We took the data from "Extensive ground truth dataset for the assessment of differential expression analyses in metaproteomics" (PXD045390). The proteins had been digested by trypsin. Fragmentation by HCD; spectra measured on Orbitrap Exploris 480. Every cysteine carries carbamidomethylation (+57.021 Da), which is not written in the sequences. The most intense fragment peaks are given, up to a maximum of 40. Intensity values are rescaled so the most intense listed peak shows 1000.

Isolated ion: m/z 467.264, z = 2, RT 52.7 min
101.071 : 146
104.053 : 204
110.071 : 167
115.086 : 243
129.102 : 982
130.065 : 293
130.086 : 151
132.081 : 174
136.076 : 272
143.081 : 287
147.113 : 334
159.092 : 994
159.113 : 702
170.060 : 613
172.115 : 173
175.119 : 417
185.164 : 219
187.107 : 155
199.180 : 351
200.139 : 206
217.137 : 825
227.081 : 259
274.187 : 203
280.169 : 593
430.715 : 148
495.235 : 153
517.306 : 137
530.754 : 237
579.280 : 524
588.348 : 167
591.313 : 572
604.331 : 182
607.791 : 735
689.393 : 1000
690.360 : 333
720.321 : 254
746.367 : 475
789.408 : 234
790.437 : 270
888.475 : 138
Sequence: MITATQIR
Reliability: high
Other contenders: none in contention
Modified residues: none
Share of listed intensity explained: 20%
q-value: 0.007
Precursor neutral mass: 932.513 Da
Stretches of unproven order: M1-I2, T5-I7
Fragment assignments: 101.071 = immonium Q; 104.053 = immonium M; 175.119 = y1; 217.137 = a2; 517.306 = y4; 588.348 = y5; 689.393 = y6